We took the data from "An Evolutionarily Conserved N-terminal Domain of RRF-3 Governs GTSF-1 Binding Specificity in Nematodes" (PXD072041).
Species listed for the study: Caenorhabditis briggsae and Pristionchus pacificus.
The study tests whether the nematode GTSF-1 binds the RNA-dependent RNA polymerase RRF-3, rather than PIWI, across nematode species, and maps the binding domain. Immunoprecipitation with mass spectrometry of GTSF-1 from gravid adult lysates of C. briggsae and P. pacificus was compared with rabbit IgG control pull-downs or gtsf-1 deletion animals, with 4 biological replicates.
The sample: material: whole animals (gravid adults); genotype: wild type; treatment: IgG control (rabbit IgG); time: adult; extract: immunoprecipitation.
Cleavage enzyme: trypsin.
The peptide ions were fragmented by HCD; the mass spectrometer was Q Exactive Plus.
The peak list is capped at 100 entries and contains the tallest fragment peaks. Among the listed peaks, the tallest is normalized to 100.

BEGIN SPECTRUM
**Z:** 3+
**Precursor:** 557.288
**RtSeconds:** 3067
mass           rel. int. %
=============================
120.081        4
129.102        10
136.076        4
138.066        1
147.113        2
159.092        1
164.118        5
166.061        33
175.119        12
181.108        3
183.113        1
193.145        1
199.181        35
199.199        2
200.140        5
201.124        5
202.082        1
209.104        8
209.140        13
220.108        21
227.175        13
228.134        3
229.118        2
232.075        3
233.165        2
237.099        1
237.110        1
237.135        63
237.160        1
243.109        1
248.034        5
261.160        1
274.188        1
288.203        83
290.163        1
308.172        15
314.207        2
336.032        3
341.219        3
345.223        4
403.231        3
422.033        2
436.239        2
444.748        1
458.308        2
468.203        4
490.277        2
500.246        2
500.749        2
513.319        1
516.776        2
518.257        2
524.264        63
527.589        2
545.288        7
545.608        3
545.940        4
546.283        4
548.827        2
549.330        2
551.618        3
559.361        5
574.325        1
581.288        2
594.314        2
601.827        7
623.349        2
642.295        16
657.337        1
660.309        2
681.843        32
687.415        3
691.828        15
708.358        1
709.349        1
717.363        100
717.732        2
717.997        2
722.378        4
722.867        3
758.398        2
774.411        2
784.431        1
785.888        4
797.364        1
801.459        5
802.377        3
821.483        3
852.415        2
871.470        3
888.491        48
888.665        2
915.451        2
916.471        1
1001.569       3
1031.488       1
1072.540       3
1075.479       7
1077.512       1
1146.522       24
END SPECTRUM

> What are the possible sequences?
* VHAC(cam)IGGTSIRDDLR | 98%

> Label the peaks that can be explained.
y13 2+ at 717.36 | y2 at 288.20 | y14 3+ at 524.26 | b2 at 237.14 | y12 2+ at 681.84 | b3 at 308.17 | b13 2+ at 691.83 | a2 at 209.14 | y1 at 175.12 | int(HA) at 209.10 | y11 2+ at 601.83 | y10 2+ at 545.29 | int(SI) at 201.12 | y14 2+ at 785.89 | b4 at 468.20 | int(IGG) at 228.13 | y3 at 403.23 | int(AC(cam)) at 232.08 | int(HA-CO) at 181.11 | y10-NH3 at 1072.54 | b5 at 581.29 | y4 at 518.26 | int(DL) at 229.12 | y9 2+ at 516.78 | y4-H2O at 500.25 | int(SI-H2O) at 183.11 | b3-H2O at 290.16 | y13-H2O 2+ at 708.36 | y5-NH3 at 657.34
Probably mixed in: IISNQTLAVR (2+), giving b2 at 227.18 | y2 at 274.19 | b3 at 314.21 | y3 at 345.22 | y4 at 458.31 | y6 at 687.42 | y7 at 801.46 | y8 at 888.49 | y9 at 1001.57